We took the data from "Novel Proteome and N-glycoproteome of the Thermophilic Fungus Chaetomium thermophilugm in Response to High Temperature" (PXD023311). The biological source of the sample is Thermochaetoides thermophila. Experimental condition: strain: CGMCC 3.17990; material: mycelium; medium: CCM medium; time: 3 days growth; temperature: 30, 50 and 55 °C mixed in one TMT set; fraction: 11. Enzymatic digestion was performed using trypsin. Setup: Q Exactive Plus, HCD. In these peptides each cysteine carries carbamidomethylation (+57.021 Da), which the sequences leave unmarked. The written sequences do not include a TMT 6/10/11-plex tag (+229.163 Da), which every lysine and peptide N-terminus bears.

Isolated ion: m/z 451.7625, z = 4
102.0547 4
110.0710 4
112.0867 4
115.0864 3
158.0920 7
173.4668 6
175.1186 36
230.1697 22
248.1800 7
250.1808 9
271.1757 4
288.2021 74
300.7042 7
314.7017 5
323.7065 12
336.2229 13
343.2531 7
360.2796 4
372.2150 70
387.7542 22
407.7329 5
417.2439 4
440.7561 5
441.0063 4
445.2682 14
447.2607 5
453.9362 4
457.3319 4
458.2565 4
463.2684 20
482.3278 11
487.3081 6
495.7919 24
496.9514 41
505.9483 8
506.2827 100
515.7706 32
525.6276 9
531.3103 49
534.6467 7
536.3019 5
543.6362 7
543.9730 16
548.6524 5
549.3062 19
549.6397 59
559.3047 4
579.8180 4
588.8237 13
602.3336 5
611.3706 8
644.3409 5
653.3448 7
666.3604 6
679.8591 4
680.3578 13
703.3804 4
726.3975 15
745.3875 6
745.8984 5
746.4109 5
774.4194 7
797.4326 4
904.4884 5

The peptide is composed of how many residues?
Number of residues: 11.

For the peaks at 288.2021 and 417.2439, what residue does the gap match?
For a gap of 129.0418, the match is glutamate (E), with residue mass 129.0426.

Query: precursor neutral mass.
The neutral mass is 1803.021 Da, from (m/z − 1.00728) × 4.

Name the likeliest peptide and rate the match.
  LREDATDKEIR (firm)

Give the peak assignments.
- b9(3+), 506.28
- y2, 288.20
- b4(2+), 372.22
- y7(2+), 531.31
- y1, 175.12
- b7(2+), 515.77
- y6(2+), 495.79
- intact tag, 230.17
- y4(2+), 387.75
- b8(3+), 463.27
- b10(3+), 543.97
- b4-NH3, 726.40
- y5(2+), 445.27
- y8(2+), 588.82
- b2-NH3, 482.33
- b2(2+), 250.18
- b3-NH3, 611.37
- y1-NH3, 158.09
- y9(2+), 653.34
- b1, 343.25
- int(KE), 487.31
- y9-H2O(2+), 644.34
- b3(2+), 314.70
- precursor-H2O(4+), 447.26
- b5(2+), 407.73
- int(DKE), 602.33
- y2-NH3, 271.18
- y8-H2O(2+), 579.82
- Imm-R-NH3, 112.09
- Imm-E, 102.05
- int(TDKE), 703.38
- b6(2+), 458.26
- b5-NH3, 797.43
- y3, 417.24

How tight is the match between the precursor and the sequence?
Calculated m/z 451.7637 implies an error of -2.6 ppm.

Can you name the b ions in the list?
b1, b2, b3, b4, b5, b6, b7, b8, b9 and b10.

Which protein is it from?
Protein kinase domain-containing protein (CTHT_0041300, G0SA79, Chaetomium thermophilum), residues 330 to 340.